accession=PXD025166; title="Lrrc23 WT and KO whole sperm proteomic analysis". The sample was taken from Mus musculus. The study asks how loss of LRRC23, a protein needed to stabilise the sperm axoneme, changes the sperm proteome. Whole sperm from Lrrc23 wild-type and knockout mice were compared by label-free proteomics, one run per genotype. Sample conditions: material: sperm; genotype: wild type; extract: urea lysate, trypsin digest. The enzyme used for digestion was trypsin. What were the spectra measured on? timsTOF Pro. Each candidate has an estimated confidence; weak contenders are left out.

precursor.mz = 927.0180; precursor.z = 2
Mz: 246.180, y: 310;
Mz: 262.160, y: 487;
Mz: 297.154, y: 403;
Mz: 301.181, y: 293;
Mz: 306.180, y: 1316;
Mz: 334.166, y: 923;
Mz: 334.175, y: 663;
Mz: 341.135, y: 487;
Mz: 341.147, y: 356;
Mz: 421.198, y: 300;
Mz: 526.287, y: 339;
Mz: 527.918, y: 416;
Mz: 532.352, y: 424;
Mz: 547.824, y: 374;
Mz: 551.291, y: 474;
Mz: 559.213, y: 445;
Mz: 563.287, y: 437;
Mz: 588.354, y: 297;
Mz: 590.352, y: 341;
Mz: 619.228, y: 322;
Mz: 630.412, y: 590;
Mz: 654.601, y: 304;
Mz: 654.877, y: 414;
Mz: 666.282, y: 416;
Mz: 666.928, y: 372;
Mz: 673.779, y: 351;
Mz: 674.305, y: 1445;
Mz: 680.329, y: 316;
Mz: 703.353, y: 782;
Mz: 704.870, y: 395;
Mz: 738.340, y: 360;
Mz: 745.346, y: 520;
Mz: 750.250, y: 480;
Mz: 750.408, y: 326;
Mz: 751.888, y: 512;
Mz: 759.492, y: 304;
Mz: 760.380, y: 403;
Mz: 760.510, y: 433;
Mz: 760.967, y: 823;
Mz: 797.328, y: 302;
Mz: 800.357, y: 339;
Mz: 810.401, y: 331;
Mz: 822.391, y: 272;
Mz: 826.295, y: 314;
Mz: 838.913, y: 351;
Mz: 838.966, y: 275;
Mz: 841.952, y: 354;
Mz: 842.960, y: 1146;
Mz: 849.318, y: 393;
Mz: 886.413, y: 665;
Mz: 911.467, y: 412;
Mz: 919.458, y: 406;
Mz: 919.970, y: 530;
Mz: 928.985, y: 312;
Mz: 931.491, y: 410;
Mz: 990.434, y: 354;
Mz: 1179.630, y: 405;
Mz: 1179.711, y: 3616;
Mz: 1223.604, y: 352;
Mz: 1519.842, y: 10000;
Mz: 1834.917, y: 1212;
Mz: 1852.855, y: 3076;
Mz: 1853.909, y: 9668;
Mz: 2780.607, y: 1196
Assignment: [Carbamidomethyl]-LYPDQPNPLQVTAIVK
Match probability: 40%
Close rivals: other, probability 60%
Peak annotations:
* 1519.84 = y14
* 1179.71 = y11
* 674.31 = b5
* 306.18 = a2
* 334.18 = b2
* 630.41 = y6
* 341.15 = int. PDQ
* 841.95 = y15^2+
* 1223.60 = b10
* 590.35 = y11^2+
* 246.18 = y2